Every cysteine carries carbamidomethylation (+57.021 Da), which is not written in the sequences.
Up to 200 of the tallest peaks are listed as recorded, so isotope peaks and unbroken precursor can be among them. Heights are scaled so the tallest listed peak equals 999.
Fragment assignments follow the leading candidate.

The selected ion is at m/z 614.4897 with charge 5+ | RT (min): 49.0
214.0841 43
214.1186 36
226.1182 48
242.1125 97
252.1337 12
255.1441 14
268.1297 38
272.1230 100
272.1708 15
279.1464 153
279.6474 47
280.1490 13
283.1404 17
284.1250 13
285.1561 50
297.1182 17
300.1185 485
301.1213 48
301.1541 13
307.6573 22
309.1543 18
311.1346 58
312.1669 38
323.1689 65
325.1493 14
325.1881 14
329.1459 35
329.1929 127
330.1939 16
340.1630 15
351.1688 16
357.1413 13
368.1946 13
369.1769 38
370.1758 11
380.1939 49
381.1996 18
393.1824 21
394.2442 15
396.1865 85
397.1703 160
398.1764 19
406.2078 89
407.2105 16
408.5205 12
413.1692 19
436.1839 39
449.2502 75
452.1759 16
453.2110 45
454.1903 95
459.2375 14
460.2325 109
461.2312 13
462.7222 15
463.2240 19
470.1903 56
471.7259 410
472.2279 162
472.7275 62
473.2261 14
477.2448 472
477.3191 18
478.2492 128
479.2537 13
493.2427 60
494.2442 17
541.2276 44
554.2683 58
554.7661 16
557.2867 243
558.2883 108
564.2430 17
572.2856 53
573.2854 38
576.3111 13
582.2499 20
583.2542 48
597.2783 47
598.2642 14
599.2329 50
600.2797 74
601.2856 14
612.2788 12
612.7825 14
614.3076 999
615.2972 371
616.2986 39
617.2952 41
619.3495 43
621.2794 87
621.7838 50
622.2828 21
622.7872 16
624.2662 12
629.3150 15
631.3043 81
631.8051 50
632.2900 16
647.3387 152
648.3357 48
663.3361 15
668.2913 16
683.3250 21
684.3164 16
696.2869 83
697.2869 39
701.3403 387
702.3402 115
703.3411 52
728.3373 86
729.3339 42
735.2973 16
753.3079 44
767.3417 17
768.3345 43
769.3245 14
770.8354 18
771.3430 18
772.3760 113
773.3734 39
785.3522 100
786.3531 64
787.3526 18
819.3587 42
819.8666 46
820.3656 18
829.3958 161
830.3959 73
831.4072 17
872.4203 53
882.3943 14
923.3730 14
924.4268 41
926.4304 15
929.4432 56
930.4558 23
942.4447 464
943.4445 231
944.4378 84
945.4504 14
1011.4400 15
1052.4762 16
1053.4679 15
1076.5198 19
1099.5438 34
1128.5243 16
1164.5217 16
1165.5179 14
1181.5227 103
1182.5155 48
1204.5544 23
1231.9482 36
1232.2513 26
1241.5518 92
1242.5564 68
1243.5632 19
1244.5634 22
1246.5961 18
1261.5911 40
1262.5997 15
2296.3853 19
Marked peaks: 272.1708 y2 +PR | 329.1929 y3 +G | 460.2325 y4 +M | 557.2867 y5 +P | 279.1464 y5^2 | 307.6573 y6^2 +G | 701.3403 y7 +S | 351.1688 y7^2 | 772.3760 y8 +A | 829.3958 y9 +G | 942.4447 y10 +P[+15.9949] | 471.7259 y10^2 | 1241.5518 y13 +P[+15.9949]GE | 621.2794 y13^2 | 770.8354 y16^2 +P[+15.9949]GE | 819.3587 y17^2 +P | 663.3361 b8 | 1099.5438 b13 | 255.1441 y2-NH3 | 312.1669 y3-NH3 | 597.2783 y6-NH3 | 683.3250 y7-H2O | 684.3164 y7-NH3 | 924.4268 y10-H2O | 462.7222 y10-H2O^2 | 612.2788 y13-H2O^2 | 323.1689 b4-H2O | 226.1182 int PQ | 242.1125 int P[+15.9949]GA | 252.1337 int GPP | 268.1297 int P[+15.9949]GP | 283.1404 int GPQ | 300.1185 int P[+15.9949]GE | 309.1543 int GPPG | 325.1493 int GPP[+15.9949]G | 329.1459 int P[+15.9949]GAS | 340.1630 int GPQG | 357.1413 int GEP[+15.9949]G | 380.1939 int PGPQ | 396.1865 int QGPP[+15.9949] | 397.1703 int PP[+15.9949]GE | 470.1903 int P[+15.9949]GEP[+15.9949]G | 477.2448 int PPGAPG | 493.2427 int P[+15.9949]GPPGA | 541.2276 int P[+15.9949]GEP[+15.9949]GA | 599.2329 int P[+15.9949]GEP[+15.9949]GE | 279.6474 y5^2 13C | 280.1490 y5^2 13C2 | 301.1213 int P[+15.9949]GE 13C | 330.1939 y3 13C | 381.1996 int PGPQ 13C | 398.1764 int PP[+15.9949]GE 13C | 461.2312 y4 13C | 472.2279 y10^2 13C | 472.7275 y10^2 13C2 | 473.2261 y10^2 13C3 | 478.2492 int PPGAPG 13C | 479.2537 int PPGAPG 13C2 | 494.2442 int P[+15.9949]GPPGA 13C | 558.2883 y5 13C | 612.7825 y13-H2O^2 13C | 621.7838 y13^2 13C | 622.2828 y13^2 13C2 | 622.7872 y13^2 13C3 | 702.3402 y7 13C | 703.3411 y7 13C2 | 771.3430 y16^2 13C | 773.3734 y8 13C | 819.8666 y17^2 13C | 820.3656 y17^2 13C2 | 830.3959 y9 13C | 943.4445 y10 13C | 1242.5564 y13 13C | 1243.5632 y13 13C2 | 1244.5634 y13 13C3
Likeliest peptide: GLP[+15.9949]GPPGAPGPQGFQGPP[+15.9949]GEP[+15.9949]GEP[+15.9949]GASGPMGPR
Estimated confidence: long shot
Close rivals: GLPGPPGAP[+15.9949]GPQGFQGPP[+15.9949]GEP[+15.9949]GEP[+15.9949]GASGPMGPR (long shot); GLPGPP[+15.9949]GAPGPQGFQGPP[+15.9949]GEP[+15.9949]GEP[+15.9949]GASGPMGPR (long shot)
Neutral mass: 3067.412 Da

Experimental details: Species sampled: Homo sapiens. The sample: material: dermis (de-epithelialized skin); extract: 4 M guanidine hydrochloride (integral ECM fraction). Digestion: trypsin. The experiment used Q Exactive as its mass spectrometer.